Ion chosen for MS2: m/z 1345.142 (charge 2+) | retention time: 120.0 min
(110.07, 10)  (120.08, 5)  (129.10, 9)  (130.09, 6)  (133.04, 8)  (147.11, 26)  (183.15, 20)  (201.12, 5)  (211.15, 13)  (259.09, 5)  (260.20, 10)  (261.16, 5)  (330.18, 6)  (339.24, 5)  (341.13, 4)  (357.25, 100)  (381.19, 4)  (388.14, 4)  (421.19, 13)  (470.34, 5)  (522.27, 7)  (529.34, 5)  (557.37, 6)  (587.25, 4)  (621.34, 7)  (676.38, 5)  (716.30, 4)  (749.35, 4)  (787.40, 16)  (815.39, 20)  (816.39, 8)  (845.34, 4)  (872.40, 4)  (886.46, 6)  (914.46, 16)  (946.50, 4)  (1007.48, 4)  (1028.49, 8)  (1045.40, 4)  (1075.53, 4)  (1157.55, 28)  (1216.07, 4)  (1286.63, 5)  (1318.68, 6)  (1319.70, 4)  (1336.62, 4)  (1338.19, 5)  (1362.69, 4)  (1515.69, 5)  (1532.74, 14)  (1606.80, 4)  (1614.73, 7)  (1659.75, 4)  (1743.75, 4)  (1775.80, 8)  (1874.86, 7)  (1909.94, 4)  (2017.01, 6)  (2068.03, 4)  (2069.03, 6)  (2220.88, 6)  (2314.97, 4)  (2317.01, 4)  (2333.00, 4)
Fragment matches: 357.25 (y3); 1157.55 (b10); 147.11 (y1); 815.39 (b7); 183.15 (int. IP-CO); 914.46 (b8); 787.40 (a7); 1532.74 (y13); 421.19 (b3); 211.15 (int. IP); 110.07 (imm. H); 260.20 (y2); 129.10 (y1-H2O); 133.04 (imm. C(cam)); 1775.80 (y15); 1028.49 (b9); 1614.73 (b14); 557.37 (y5); 886.46 (a8); 130.09 (y1-NH3); 470.34 (y4); 261.16 (b2); 201.12 (int. IS); 339.24 (y3-H2O); 259.09 (int. EE); 120.08 (imm. F); 1515.69 (b13); 1336.62 (p-NH3²⁺); 2333.00 (b20); 716.30 (int. PC(+57.02)TVEE); 381.19 (int. SGHV); 749.35 (b13-H2O²⁺); 1075.53 (y9); 388.14 (int. EEE); 587.25 (int. PC(+57.02)TVE); 946.50 (y8); 872.40 (b15²⁺)
Likeliest peptide: LFC(+57.02)ISGHVNEPC(+57.02)TVEEEMSIPLK, almost certain, 99%
Matched intensity: 76%
Bond coverage: 14 of 22
From protein: NADH dehydrogenase [ubiquinone] flavoprotein 1, mitochondrial (NDH51, Q59TD5)
Protein's organism: Candida albicans

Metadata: Organism(s): Candida albicans. Conditions of this sample: material: isolated mitochondria; extract: FASP trypsin digest. Peptides were produced with trypsin as the protease. Setup: LTQ Orbitrap Elite, HCD.